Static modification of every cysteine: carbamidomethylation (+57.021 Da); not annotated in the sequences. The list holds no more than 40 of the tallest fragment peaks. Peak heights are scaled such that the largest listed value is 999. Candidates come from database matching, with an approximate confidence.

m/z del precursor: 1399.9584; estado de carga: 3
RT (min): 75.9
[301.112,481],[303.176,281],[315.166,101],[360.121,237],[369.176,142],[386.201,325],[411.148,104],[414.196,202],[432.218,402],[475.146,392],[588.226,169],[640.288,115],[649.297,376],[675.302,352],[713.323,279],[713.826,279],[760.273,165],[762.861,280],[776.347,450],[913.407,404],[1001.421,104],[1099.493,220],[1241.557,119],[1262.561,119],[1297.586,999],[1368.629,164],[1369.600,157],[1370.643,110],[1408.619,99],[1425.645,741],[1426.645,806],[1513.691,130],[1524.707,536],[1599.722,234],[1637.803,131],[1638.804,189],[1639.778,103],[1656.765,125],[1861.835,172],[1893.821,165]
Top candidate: unassigned
Observed mass: 4196.853 Da

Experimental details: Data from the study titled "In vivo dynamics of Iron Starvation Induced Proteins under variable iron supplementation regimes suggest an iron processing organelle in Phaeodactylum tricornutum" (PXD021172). Organism(s): Phaeodactylum tricornutum. Experimental condition: material: cells. enzyme=trypsin. Analysis was carried out on Q Exactive Plus.